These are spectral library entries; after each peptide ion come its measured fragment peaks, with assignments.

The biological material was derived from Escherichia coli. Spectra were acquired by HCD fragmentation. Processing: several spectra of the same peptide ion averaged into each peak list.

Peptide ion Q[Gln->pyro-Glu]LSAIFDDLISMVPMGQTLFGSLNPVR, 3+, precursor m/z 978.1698
215.141; 0.11 = TL internal
229.157; 0.12
230.115; 0.09 = QT internal
233.130; 0.07
244.132; 0.16
261.125; 0.10
294.147; 0.10 = b3-H2O
312.158; 0.19 = b3
326.210; 0.09
337.189; 0.14
341.185; 0.13
355.198; 0.09 = a4
360.195; 0.15
365.184; 0.34 = b4-H2O
371.243; 0.18 = y3
376.189; 0.09 = IFD internal
378.133; 0.07 = FDD internal
383.194; 0.59 = b4
414.183; 0.11 = PMGQ internal
468.286; 0.21 = a5
485.287; 0.13 = y4
496.280; 0.58 = b5
583.328; 0.09
643.351; 0.11 = b6
685.405; 0.09 = y6
742.427; 0.30 = y7
750.398; 0.08 = y14-NH3²⁺
758.906; 0.31 = y14²⁺
772.424; 0.06
852.480; 0.07
873.403; 0.13 = b8
889.494; 0.39 = y8
986.492; 0.14 = b9
1002.575; 0.13 = y9
1103.626; 0.14 = y10
1231.670; 0.07
1288.711; 0.17 = y12
1516.807; 1.00 = y14
1615.858; 0.08 = y15
1833.951; 0.07 = y17
Certainty: very strong, 99%

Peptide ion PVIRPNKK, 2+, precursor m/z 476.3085
70.066; 1.00 = imm P
84.082; 0.47 = imm K-NH3
86.097; 0.05 = imm L/I
101.108; 0.05 = imm K
110.072; 0.05
129.102; 0.42 = y1-H2O
130.087; 0.28 = y1-NH3
147.113; 0.44 = y1
169.134; 0.76 = a2
197.129; 0.32 = b2
275.209; 0.05 = y2
403.257; 0.11 = b7²⁺
412.262; 0.10
458.792; 0.09
466.314; 0.11 = b4
467.306; 0.17 = precursor-H2O²⁺
467.798; 0.22 = precursor-NH3²⁺
486.304; 0.06 = y4
609.384; 0.16
627.394; 0.04
642.407; 0.08 = y5
677.409; 0.08 = b6
694.438; 0.08
695.429; 0.05
708.455; 0.09
737.477; 0.05
738.469; 0.08 = y6-NH3
755.489; 0.41 = y6
805.505; 0.39 = b7
823.517; 0.14
854.560; 0.17 = y7
Certainty: very strong, 99%

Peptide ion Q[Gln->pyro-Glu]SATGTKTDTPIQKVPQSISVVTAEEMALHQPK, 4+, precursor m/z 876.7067
240.135; 0.07
244.167; 0.10 = y2
313.153; 0.05 = PQS internal
318.147; 0.08
339.205; 0.05 = PIQ internal
372.226; 0.05 = y3
401.184; 0.06
408.227; 0.06
447.190; 0.14
509.287; 0.08 = y4
518.229; 0.19
594.328; 0.05
622.370; 0.06 = y5
693.407; 0.09 = y6
738.883; 0.12
761.396; 0.14
762.390; 0.09
770.410; 0.32 = b15²⁺
770.889; 1.00
824.452; 0.08 = y7
873.398; 0.10 = b9
953.493; 0.08 = y8
956.438; 0.08 = b10-H2O
959.538; 0.10
974.455; 0.18 = b10
983.017; 0.55 = b19²⁺
1017.533; 0.07 = b20-H2O²⁺
1023.534; 0.41
1032.549; 0.08 = y19²⁺
1082.537; 0.12 = y9
1094.574; 0.17
1153.577; 0.11 = y10
1184.588; 0.10 = b12
1223.619; 0.10
1254.623; 0.20 = y11
1312.647; 0.11 = b13
1353.691; 0.12 = y12
1440.741; 0.06 = b14
1539.803; 0.12 = b15
1540.782; 0.17 = b15 M+1
Certainty: very strong, 99%

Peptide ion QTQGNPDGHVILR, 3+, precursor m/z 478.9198
101.071; 0.64 = a1
110.072; 1.00 = imm H
120.081; 0.18
129.102; 0.36
136.076; 0.24
140.070; 0.50
147.113; 0.21
157.134; 0.18
167.081; 0.17
169.061; 0.16
175.119; 0.78 = y1
183.149; 0.16
184.108; 0.27
185.092; 0.50
195.077; 0.25
195.088; 0.28 = GH internal
212.103; 0.36 = b2-H2O
213.087; 0.42 = b2-NH3
230.113; 0.20 = b2
242.150; 0.44
283.104; 0.21
288.203; 0.23 = y2
301.788; 0.21
304.162; 0.26
319.211; 0.15 = y5²⁺
323.135; 0.31
342.706; 0.17
347.721; 0.26 = y6²⁺
401.287; 0.69 = y3
444.756; 0.16 = y8-H2O²⁺
453.761; 0.69 = y8²⁺
458.308; 0.18
500.355; 0.86 = y4
511.225; 0.31 = b5-H2O
637.414; 0.17 = y5
646.339; 0.18
684.403; 0.62
694.436; 0.57 = y6
809.463; 0.29 = y7
906.515; 0.37 = y8
Certainty: very strong, 99%

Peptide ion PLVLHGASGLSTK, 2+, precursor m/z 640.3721
110.070; 0.13 = imm H
120.079; 0.22
129.101; 0.23 = y1-H2O
147.111; 0.18 = y1
178.316; 1.00
178.331; 0.10
183.147; 0.48 = a2
211.141; 0.80 = b2
310.209; 0.75 = b3
423.292; 0.12 = b4
429.222; 0.37 = y9²⁺
485.769; 0.16 = y10²⁺
532.361; 0.15 = a5
535.298; 0.25 = y11²⁺
560.350; 0.12 = b5
592.335; 0.19
720.381; 0.77 = y8
857.438; 0.96 = y9
970.520; 0.48 = y10
1069.584; 0.20 = y11
1070.571; 0.16 = y11 M+1
Certainty: very strong, 99%